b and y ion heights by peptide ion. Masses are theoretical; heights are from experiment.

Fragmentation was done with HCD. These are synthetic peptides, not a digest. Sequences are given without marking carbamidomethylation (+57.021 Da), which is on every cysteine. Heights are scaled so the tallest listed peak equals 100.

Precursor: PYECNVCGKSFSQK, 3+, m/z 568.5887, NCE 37
mass:147.113 rel_int:41 label:y1
mass:261.123 rel_int:60 label:b2
mass:275.171 rel_int:13 label:y2
mass:362.203 rel_int:39 label:y3
mass:390.166 rel_int:37 label:b3
mass:471.229 rel_int:19 label:y8++
mass:509.272 rel_int:25 label:y4
mass:520.763 rel_int:4 label:y9++
mass:550.197 rel_int:28 label:b4
mass:577.785 rel_int:5 label:y10++
mass:596.304 rel_int:72 label:y5
mass:598.247 rel_int:3 label:b10++
mass:657.800 rel_int:29 label:y11++
mass:664.240 rel_int:47 label:b5
mass:722.321 rel_int:28 label:y12++
mass:724.399 rel_int:19 label:y6
mass:763.308 rel_int:18 label:b6
mass:781.420 rel_int:59 label:y7
mass:803.853 rel_int:20 label:y13++
mass:941.451 rel_int:100 label:y8
mass:1040.519 rel_int:23 label:y9
mass:1154.562 rel_int:13 label:y10
mass:1314.593 rel_int:5 label:y11

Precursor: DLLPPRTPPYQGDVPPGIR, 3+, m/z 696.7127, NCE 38
mass:175.119 rel_int:25 label:y1
mass:221.642 rel_int:1 label:y4++
mass:229.118 rel_int:73 label:b2
mass:270.169 rel_int:20 label:y5++
mass:342.202 rel_int:3 label:b3
mass:345.224 rel_int:3 label:y3
mass:442.277 rel_int:25 label:y4
mass:469.756 rel_int:4 label:y9++
mass:539.330 rel_int:96 label:y5
mass:638.398 rel_int:100 label:y6
mass:648.341 rel_int:11 label:y12++
mass:753.425 rel_int:10 label:y7
mass:776.915 rel_int:8 label:y14++
mass:793.457 rel_int:1 label:b7
mass:810.447 rel_int:44 label:y8
mass:825.442 rel_int:28 label:y15++
mass:873.968 rel_int:100 label:y16++
mass:930.510 rel_int:7 label:y17++
mass:938.505 rel_int:18 label:y9
mass:1101.569 rel_int:6 label:y10
mass:1150.625 rel_int:6 label:b10
mass:1198.621 rel_int:4 label:y11
mass:1295.674 rel_int:11 label:y12
mass:1396.722 rel_int:1 label:y13
mass:1450.733 rel_int:1 label:b13

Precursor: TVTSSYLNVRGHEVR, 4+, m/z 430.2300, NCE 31
mass:175.119 rel_int:13 label:y1
mass:201.123 rel_int:23 label:b2
mass:274.187 rel_int:28 label:y2
mass:302.171 rel_int:2 label:b3
mass:377.209 rel_int:2 label:y6++
mass:403.230 rel_int:2 label:y3
mass:414.895 rel_int:2 label:y10+++
mass:426.744 rel_int:6 label:y7++
mass:443.906 rel_int:2 label:y11+++
mass:483.765 rel_int:33 label:y8++
mass:540.307 rel_int:48 label:y9++
mass:597.310 rel_int:5 label:y5
mass:621.839 rel_int:37 label:y10++
mass:665.355 rel_int:100 label:y11++
mass:708.871 rel_int:44 label:y12++
mass:759.395 rel_int:4 label:y13++

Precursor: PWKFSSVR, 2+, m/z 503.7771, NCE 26
mass:175.119 rel_int:6 label:y1
mass:284.139 rel_int:52 label:b2
mass:361.219 rel_int:2 label:y3
mass:362.211 rel_int:6 label:y6++
mass:412.234 rel_int:7 label:b3
mass:448.251 rel_int:15 label:y4
mass:455.251 rel_int:28 label:y7++
mass:559.303 rel_int:6 label:b4
mass:595.320 rel_int:63 label:y5
mass:723.415 rel_int:100 label:y6
mass:909.494 rel_int:24 label:y7

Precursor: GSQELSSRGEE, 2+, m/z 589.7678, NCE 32
mass:145.061 rel_int:5 label:b2
mass:148.060 rel_int:10 label:y1
mass:273.119 rel_int:9 label:b3
mass:402.162 rel_int:16 label:b4
mass:515.246 rel_int:5 label:b5
mass:577.258 rel_int:28 label:y5
mass:664.290 rel_int:100 label:y6
mass:777.374 rel_int:75 label:y7
mass:906.416 rel_int:62 label:y8
mass:1031.475 rel_int:6 label:b10

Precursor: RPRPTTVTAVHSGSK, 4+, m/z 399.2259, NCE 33
mass:147.113 rel_int:13 label:y1
mass:205.635 rel_int:3 label:b3++
mass:234.145 rel_int:9 label:y2
mass:254.161 rel_int:3 label:b2
mass:258.132 rel_int:21 label:y5++
mass:291.166 rel_int:10 label:y3
mass:304.685 rel_int:1 label:b5++
mass:307.666 rel_int:2 label:y6++
mass:355.209 rel_int:10 label:b6++
mass:378.198 rel_int:46 label:y4
mass:393.709 rel_int:2 label:y8++
mass:404.743 rel_int:12 label:b7++
mass:406.235 rel_int:7 label:b11+++
mass:435.246 rel_int:5 label:b12+++
mass:454.253 rel_int:6 label:b13+++
mass:455.267 rel_int:51 label:b8++
mass:483.264 rel_int:11 label:b14+++
mass:490.785 rel_int:100 label:b9++
mass:515.257 rel_int:22 label:y5
mass:540.320 rel_int:67 label:b10++
mass:608.849 rel_int:3 label:b11++
mass:614.326 rel_int:4 label:y6
mass:652.365 rel_int:1 label:b12++
mass:685.363 rel_int:3 label:y7
mass:719.394 rel_int:2 label:y14++
mass:786.410 rel_int:3 label:y8
mass:980.564 rel_int:7 label:b9

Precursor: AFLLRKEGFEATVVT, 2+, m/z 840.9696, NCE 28
mass:219.113 rel_int:33 label:b2
mass:682.372 rel_int:67 label:b12++
mass:731.917 rel_int:100 label:y13++
mass:781.440 rel_int:67 label:b14++

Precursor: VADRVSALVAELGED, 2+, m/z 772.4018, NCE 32
mass:134.045 rel_int:6 label:y1
mass:171.113 rel_int:15 label:b2
mass:263.087 rel_int:14 label:y2
mass:320.109 rel_int:17 label:y3
mass:406.735 rel_int:17 label:b8++
mass:433.193 rel_int:25 label:y4
mass:456.269 rel_int:27 label:b9++
mass:491.788 rel_int:23 label:b10++
mass:541.309 rel_int:4 label:b5
mass:556.309 rel_int:12 label:b11++
mass:562.235 rel_int:4 label:y5
mass:628.341 rel_int:5 label:b6
mass:633.273 rel_int:5 label:y6
mass:641.362 rel_int:1 label:b13++
mass:699.378 rel_int:12 label:b7
mass:812.462 rel_int:56 label:b8
mass:911.531 rel_int:68 label:b9
mass:982.568 rel_int:44 label:b10
mass:1111.611 rel_int:100 label:b11
mass:1224.695 rel_int:21 label:b12
mass:1281.716 rel_int:17 label:b13

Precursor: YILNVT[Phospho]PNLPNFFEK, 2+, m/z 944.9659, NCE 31
mass:147.113 rel_int:13 label:y1
mass:276.155 rel_int:11 label:y2
mass:277.155 rel_int:70 label:b2
mass:390.239 rel_int:14 label:b3
mass:423.224 rel_int:18 label:y3
mass:504.282 rel_int:14 label:b4
mass:570.292 rel_int:10 label:y4
mass:603.350 rel_int:11 label:b5
mass:684.335 rel_int:12 label:y5
mass:781.388 rel_int:100 label:y6
mass:894.472 rel_int:19 label:y7
mass:1008.515 rel_int:12 label:y8
mass:1105.568 rel_int:90 label:y9

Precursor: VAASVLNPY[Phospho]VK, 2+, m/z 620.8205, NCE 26
mass:147.113 rel_int:6 label:y1
mass:171.113 rel_int:50 label:b2
mass:242.150 rel_int:23 label:b3
mass:246.181 rel_int:3 label:y2
mass:329.182 rel_int:19 label:b4
mass:428.250 rel_int:16 label:b5
mass:456.733 rel_int:4 label:y7++
mass:489.211 rel_int:2 label:y3
mass:500.249 rel_int:3 label:y8++
mass:535.768 rel_int:13 label:y9++
mass:541.334 rel_int:6 label:b6
mass:571.286 rel_int:6 label:y10++
mass:586.264 rel_int:85 label:y4
mass:655.377 rel_int:6 label:b7
mass:700.307 rel_int:77 label:y5
mass:813.391 rel_int:100 label:y6
mass:912.459 rel_int:28 label:y7
mass:999.491 rel_int:44 label:y8
mass:1070.528 rel_int:43 label:y9
mass:1141.565 rel_int:9 label:y10

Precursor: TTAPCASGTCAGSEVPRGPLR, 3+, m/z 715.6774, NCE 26
mass:203.103 rel_int:8 label:b2
mass:274.140 rel_int:3 label:b3
mass:700.359 rel_int:3 label:y13++
mass:728.870 rel_int:15 label:y14++
mass:772.386 rel_int:33 label:y15++
mass:807.904 rel_int:30 label:y16++
mass:887.920 rel_int:20 label:y17++
mass:936.446 rel_int:100 label:y18++
mass:971.965 rel_int:20 label:y19++

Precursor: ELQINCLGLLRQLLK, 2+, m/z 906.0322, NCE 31
mass:147.113 rel_int:29 label:y1
mass:243.134 rel_int:10 label:b2
mass:260.197 rel_int:30 label:y2
mass:371.193 rel_int:79 label:b3
mass:373.281 rel_int:10 label:y3
mass:484.277 rel_int:14 label:b4
mass:501.340 rel_int:9 label:y4
mass:598.320 rel_int:7 label:b5
mass:607.376 rel_int:5 label:y10++
mass:655.866 rel_int:12 label:b11++
mass:657.441 rel_int:32 label:y5
mass:664.398 rel_int:24 label:y11++
mass:719.895 rel_int:20 label:b12++
mass:720.940 rel_int:34 label:y12++
mass:758.350 rel_int:13 label:b6
mass:770.525 rel_int:23 label:y6
mass:776.437 rel_int:39 label:b13++
mass:784.969 rel_int:64 label:y13++
mass:832.979 rel_int:7 label:b14++
mass:841.511 rel_int:29 label:y14++
mass:871.434 rel_int:4 label:b7
mass:883.609 rel_int:14 label:y7
mass:928.456 rel_int:4 label:b8
mass:940.630 rel_int:70 label:y8
mass:1041.540 rel_int:7 label:b9
mass:1053.714 rel_int:32 label:y9
mass:1154.624 rel_int:4 label:b10
mass:1213.745 rel_int:38 label:y10
mass:1310.725 rel_int:28 label:b11
mass:1327.788 rel_int:100 label:y11
mass:1438.783 rel_int:7 label:b12
mass:1440.872 rel_int:43 label:y12
mass:1551.868 rel_int:19 label:b13
mass:1568.931 rel_int:7 label:y13
mass:1664.952 rel_int:17 label:b14

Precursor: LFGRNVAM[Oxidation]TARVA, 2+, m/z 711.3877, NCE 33
mass:189.123 rel_int:17 label:y2
mass:261.160 rel_int:28 label:b2
mass:345.224 rel_int:18 label:y3
mass:416.262 rel_int:73 label:y4
mass:474.282 rel_int:42 label:b4
mass:517.309 rel_int:33 label:y5
mass:588.325 rel_int:12 label:b5
mass:617.330 rel_int:100 label:b11++
mass:664.345 rel_int:11 label:y6
mass:687.394 rel_int:20 label:b6
mass:735.382 rel_int:36 label:y7
mass:758.431 rel_int:33 label:b7
mass:834.450 rel_int:16 label:y8
mass:905.466 rel_int:18 label:b8
mass:948.493 rel_int:29 label:y9